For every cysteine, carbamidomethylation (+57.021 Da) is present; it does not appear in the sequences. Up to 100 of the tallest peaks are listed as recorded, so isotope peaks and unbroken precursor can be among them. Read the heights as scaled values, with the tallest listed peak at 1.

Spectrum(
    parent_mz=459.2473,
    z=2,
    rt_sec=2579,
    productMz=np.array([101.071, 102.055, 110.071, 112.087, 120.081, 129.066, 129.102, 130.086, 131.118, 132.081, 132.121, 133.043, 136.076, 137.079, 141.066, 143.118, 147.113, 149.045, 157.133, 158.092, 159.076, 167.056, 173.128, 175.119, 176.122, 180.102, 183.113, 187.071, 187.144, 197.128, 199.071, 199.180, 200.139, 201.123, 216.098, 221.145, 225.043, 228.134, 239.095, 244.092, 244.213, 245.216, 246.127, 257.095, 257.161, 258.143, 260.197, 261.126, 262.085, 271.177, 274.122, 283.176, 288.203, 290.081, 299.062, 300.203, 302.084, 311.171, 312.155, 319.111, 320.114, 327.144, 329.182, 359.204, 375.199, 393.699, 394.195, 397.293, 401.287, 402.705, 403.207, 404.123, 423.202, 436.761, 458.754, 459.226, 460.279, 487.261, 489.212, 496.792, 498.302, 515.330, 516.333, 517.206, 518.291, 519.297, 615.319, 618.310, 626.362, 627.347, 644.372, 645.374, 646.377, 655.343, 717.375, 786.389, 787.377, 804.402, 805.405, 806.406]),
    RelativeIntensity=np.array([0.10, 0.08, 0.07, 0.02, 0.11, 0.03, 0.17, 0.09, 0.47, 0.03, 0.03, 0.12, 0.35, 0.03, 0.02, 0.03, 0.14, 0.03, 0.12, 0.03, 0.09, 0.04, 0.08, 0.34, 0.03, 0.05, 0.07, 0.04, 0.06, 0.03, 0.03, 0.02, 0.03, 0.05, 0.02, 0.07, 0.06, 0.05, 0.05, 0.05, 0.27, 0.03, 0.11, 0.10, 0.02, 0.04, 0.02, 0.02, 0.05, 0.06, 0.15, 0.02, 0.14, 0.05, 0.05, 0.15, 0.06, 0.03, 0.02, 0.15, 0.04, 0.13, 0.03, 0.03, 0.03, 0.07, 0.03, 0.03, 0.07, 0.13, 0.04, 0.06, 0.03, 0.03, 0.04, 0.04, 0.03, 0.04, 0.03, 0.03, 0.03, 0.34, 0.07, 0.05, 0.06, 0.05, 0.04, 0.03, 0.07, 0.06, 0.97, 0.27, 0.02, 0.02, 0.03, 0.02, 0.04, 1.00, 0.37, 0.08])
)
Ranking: {"LCENIIR": "99%"}
Modifications: only the fixed ones
Error: +0.0 ppm
Matched intensity: 55%
Bond coverage: 6 of 6
Species: Entamoeba histolytica
Neutral mass: 916.480 Da
Ion assignments:
102.055 → immonium E
112.087 → immonium R-NH3
133.043 → immonium C(cam)
158.092 → y1-NH3
175.119 → y1
176.122 → y1 isotope
200.139 → int. NI-CO
216.098 → int. EN-CO
228.134 → int. NI
244.092 → int. EN
246.127 → a2
262.085 → int. CE-CO
271.177 → y2-NH3
274.122 → b2
288.203 → y2
290.081 → int. CE
393.699 → y6-H2O++
394.195 → y6-NH3++
401.287 → y3
402.705 → y6++
403.207 → y6++ isotope
404.123 → int. CEN
489.212 → a4
498.302 → y4-NH3
515.330 → y4
516.333 → y4 isotope
517.206 → b4
626.362 → y5-H2O
627.347 → y5-NH3
644.372 → y5
645.374 → y5 isotope
646.377 → y5 2nd isotope
786.389 → y6-H2O
787.377 → y6-NH3
804.402 → y6
805.405 → y6 isotope
806.406 → y6 2nd isotope

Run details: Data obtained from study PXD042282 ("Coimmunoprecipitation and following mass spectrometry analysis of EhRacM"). The sample originates from Entamoeba histolytica HM-1:IMSS. Sample conditions: strain: HM-1:IMSS; material: trophozoites; genotype: HA-EhRacM overexpression; treatment: DSP crosslinking; medium: BIS medium; extract: anti-HA co-immunoprecipitation eluate. Digestion was done with trypsin. Measured on Orbitrap Fusion Lumos.